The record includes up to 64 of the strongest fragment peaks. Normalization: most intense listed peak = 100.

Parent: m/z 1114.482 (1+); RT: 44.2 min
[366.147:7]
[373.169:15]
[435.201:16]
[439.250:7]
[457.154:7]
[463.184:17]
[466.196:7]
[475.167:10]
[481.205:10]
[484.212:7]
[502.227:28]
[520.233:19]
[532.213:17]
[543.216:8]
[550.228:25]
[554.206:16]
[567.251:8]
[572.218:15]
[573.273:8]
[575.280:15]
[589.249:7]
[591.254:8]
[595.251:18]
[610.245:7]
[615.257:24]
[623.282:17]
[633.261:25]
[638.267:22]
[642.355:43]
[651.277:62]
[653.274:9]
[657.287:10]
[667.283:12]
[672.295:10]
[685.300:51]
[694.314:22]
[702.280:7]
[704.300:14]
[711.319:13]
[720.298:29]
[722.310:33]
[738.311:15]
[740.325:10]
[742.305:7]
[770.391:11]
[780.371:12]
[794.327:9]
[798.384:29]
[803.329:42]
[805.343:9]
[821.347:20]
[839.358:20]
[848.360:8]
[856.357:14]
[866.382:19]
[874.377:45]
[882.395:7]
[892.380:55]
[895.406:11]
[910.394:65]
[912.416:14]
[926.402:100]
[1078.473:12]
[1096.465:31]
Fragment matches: {"595.251": "y5", "926.402": "y8", "373.169": "b4", "520.233": "b5", "651.277": "b6", "738.311": "b7", "839.358": "b8", "910.394": "b9", "502.227": "b5-H2O", "633.261": "b6-H2O", "720.298": "b7-H2O", "821.347": "b8-H2O", "892.380": "b9-H2O", "623.282": "a6", "882.395": "a9", "1096.465": "precursor-H2O", "366.147": "SFM internal", "550.228": "PSFMS internal"}
Best hit: TSPSFMSTAW (99%)
Molecular formula: C50H71N11O16S
Share of listed intensity explained: 44%
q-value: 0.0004
Measured neutral mass: 1113.475 Da
Order taken from the database: T1-S2, P3-S4

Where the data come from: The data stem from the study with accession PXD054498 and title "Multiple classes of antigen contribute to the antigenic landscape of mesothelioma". organism=Homo sapiens. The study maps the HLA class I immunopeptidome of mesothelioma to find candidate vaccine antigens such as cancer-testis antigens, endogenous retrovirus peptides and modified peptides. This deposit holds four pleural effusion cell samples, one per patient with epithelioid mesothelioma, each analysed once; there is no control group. Pleural effusion cells lysed; HLA class I complexes immunoprecipitated with W6/32 on Protein A resin, eluted with 10% acetic acid, filtered through a 5 kDa cutoff; Evosep One Whisper 20 SPD, timsTOF Pro 2 DDA with iRT peptides. Recorded for this sample: material: pleural effusion cells; clinical group: epithelioid malignant pleural mesothelioma; extract: HLA class I peptides (W6/32 immunoprecipitation). The peptides were not produced by a protease digestion step. MS/MS acquired on Bruker Daltonics timsTOF series.